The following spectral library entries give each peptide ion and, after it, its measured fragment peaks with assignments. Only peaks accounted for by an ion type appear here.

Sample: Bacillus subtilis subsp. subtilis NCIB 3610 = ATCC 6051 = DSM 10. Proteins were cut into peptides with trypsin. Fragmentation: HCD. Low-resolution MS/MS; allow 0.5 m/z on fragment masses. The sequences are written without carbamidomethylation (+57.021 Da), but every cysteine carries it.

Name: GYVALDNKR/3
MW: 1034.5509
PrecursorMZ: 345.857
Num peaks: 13
221.09 23 b2+
310.19 13 b6++
323.52 67 y5++
358.89 68 y6++
408.37 24 y7++
417.17 53 y3+
418.28 12 y3+ isotope
532.20 100 y4+
533.26 20 y4+ isotope
645.26 77 y5+
646.18 19 y5+ isotope
716.30 48 y6+
717.41 18 y6+ isotope
Confidence: confident

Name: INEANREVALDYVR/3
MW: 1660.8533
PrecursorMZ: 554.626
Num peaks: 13
228.17 9 b2+
357.15 4 b3+
437.08 30 y3+
438.20 9 y3+ isotope
552.24 14 y4+
653.30 16 y11++
665.21 10 y5+
666.24 5 y5+ isotope
718.25 61 y12++
736.31 13 y6+
737.20 8 y6+ isotope
766.27 8 y13-NH3++ or y13-H2O++
775.32 100 y13++
Confidence: confident